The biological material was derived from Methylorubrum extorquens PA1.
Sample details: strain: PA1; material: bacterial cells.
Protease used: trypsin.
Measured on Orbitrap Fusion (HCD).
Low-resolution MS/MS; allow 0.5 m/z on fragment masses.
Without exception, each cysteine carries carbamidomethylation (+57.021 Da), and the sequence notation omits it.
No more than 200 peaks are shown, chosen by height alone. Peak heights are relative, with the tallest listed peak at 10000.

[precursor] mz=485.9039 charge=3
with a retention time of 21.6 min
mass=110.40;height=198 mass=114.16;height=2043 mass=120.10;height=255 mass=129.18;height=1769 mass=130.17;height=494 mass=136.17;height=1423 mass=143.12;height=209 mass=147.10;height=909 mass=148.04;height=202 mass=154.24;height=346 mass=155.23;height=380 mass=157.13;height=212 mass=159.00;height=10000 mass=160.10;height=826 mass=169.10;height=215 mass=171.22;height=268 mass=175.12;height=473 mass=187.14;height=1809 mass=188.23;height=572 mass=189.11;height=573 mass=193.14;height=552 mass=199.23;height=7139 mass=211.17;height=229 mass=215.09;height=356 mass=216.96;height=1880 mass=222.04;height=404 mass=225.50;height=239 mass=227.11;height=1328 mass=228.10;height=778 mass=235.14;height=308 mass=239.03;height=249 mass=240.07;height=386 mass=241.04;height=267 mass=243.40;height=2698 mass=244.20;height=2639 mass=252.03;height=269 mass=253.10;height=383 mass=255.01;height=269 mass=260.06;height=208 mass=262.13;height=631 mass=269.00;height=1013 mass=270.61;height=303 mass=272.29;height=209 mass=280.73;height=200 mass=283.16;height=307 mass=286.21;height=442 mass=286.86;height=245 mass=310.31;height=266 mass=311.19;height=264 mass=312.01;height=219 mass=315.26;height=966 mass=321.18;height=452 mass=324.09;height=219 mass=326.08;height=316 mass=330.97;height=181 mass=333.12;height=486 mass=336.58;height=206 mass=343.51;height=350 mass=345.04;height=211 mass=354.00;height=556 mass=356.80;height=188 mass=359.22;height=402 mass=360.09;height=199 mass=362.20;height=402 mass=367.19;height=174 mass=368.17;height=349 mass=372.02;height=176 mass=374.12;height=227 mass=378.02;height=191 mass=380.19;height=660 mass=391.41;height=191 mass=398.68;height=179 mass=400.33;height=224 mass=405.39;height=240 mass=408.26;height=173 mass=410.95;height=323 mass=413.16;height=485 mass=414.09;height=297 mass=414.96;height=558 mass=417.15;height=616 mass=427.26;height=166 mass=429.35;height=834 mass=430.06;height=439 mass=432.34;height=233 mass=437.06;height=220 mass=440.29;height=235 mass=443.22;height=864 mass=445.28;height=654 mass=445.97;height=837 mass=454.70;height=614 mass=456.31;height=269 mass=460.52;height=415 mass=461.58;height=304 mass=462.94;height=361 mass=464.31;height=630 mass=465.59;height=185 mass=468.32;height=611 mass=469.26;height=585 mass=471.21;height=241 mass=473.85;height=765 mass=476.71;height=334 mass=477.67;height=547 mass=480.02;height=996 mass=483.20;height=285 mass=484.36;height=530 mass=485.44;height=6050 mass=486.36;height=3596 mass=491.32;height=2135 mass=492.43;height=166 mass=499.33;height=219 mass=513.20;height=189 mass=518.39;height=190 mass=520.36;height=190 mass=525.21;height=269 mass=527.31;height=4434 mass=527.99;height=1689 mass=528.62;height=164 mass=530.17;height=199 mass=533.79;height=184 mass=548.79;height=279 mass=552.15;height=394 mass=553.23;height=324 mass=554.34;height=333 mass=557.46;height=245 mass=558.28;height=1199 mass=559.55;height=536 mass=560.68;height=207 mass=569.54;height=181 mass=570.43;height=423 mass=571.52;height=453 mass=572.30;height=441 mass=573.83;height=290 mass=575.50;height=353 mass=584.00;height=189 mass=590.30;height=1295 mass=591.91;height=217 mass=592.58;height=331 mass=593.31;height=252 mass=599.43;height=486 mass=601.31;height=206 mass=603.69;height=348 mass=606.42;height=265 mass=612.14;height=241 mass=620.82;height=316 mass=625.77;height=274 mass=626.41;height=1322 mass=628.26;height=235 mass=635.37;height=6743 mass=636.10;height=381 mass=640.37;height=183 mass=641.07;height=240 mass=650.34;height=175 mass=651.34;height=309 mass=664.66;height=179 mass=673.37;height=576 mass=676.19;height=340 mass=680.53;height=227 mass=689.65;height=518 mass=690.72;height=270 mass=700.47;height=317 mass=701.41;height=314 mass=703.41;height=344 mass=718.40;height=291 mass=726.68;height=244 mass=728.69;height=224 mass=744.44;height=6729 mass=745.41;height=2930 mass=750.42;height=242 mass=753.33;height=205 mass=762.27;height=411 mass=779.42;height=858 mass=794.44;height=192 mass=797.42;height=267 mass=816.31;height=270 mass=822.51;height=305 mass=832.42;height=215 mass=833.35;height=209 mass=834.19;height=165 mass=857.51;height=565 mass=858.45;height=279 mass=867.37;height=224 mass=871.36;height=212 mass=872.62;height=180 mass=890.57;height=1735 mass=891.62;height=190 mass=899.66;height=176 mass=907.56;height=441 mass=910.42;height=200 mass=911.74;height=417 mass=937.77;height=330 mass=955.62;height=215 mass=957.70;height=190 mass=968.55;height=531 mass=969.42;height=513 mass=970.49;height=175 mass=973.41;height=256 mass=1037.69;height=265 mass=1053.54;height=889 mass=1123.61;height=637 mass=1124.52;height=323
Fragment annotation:
147.10 y1 +K
262.13 y2 +D
333.12 y3 +A
491.32 y5 +SA
590.30 y6 +V
718.40 y7 +K
890.57 y9 +GD
445.97 y9^2+
1053.54 y10 +Y
635.37 y12^2+ +SE
187.14 b2 +SV
1123.61 b11
129.18 y1-H2O
315.26 y3-H2O
626.41 y12-H2O^2+
159.00 a2
480.02 prec-H2O^3+
136.17 imm Y
492.43 y5 isotope
891.62 y9 isotope
1124.52 b11 isotope
Suggested sequence: SVSEYGDKVSAADK (confidence 0.99)
PTMs: none | Molecular formula: C61H98N16O25 | Error: +0.7 ppm | Intensity explained: 26% | Backbone bonds with an ion: 9 of 13 | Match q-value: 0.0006 | Protein: Chaperone protein DnaK (dnaK, A9W6R7) | Location: 544-557 | Observed mass: 1454.690 Da | Stretches of unproven order: S1-V2, S3-E4, G6-D7, S10-A11